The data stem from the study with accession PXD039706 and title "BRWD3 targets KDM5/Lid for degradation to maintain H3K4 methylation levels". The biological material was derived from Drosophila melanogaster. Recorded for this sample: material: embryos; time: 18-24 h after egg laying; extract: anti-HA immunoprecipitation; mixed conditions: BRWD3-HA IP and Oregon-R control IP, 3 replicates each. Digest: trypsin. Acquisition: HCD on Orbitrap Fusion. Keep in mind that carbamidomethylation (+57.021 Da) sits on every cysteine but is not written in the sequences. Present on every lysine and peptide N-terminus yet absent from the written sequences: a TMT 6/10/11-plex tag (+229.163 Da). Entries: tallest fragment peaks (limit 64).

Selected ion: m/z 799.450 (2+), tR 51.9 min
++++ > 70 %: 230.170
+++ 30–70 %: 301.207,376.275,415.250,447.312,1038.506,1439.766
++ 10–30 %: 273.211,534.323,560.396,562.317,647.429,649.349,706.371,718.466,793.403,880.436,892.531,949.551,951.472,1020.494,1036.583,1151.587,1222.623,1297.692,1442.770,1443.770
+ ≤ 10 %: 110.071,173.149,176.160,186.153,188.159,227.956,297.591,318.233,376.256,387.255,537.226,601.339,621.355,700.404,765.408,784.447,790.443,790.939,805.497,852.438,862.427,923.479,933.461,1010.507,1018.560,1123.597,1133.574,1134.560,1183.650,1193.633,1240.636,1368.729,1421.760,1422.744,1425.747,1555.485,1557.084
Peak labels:
m/z 376.275: y1 +K
m/z 447.312: y2 +A
m/z 560.396: y3 +L
m/z 647.429: y4 +S
m/z 718.466: y5 +A
m/z 805.497: y6 +S
m/z 892.531: y7 +S
m/z 949.551: y8 +G
m/z 1036.583: y9 +S
m/z 1183.650: y10 +F
m/z 1297.692: y11 +N
m/z 301.207: b1 +A
m/z 415.250: b2 +N
m/z 562.317: b3 +F
m/z 649.349: b4 +S
m/z 706.371: b5 +G
m/z 793.403: b6 +S
m/z 880.436: b7 +S
m/z 951.472: b8 +A
m/z 1038.506: b9 +S
m/z 1151.587: b10 +L
m/z 1222.623: b11 +A
m/z 862.427: b7-H2O
m/z 933.461: b8-H2O
m/z 1020.494: b9-H2O
m/z 1133.574: b10-H2O
m/z 1134.560: b10-NH3
m/z 273.211: a1
m/z 387.255: a2
m/z 534.323: a3
m/z 621.355: a4
m/z 765.408: a6
m/z 852.438: a7
m/z 923.479: a8
m/z 1010.507: a9
m/z 1123.597: a10
m/z 790.443: precursor-H2O^2
m/z 790.939: precursor-NH3^2
m/z 230.170: whole tag
Assignment: ANFSGSSASLAK
Confidence: very high, 99%
Matched intensity: 78%
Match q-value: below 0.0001
Source protein: Large ribosomal subunit protein mL39 (mRpL39, Q9VUJ0)
Location: 25-36
Species: Drosophila melanogaster